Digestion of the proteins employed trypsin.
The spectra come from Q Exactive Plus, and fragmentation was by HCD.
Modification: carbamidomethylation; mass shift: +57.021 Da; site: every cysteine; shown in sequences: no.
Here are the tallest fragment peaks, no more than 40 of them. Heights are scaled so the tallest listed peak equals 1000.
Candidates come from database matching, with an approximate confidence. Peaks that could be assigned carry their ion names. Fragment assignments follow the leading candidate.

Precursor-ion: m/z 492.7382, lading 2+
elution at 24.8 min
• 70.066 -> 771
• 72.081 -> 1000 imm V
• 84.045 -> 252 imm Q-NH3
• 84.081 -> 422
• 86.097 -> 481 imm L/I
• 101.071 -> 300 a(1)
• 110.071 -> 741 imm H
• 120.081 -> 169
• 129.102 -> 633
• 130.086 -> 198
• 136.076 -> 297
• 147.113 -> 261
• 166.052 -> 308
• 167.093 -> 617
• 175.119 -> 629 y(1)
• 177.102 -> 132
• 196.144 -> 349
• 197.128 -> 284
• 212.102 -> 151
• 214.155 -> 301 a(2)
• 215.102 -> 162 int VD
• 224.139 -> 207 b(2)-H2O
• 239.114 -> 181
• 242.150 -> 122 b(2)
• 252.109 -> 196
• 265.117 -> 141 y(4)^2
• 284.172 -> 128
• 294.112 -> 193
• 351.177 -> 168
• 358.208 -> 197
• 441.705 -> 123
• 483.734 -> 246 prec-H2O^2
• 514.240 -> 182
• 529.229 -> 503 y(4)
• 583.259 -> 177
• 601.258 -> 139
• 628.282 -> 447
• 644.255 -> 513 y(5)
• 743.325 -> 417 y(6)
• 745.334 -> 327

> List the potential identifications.
QLVDGCHR [0.99]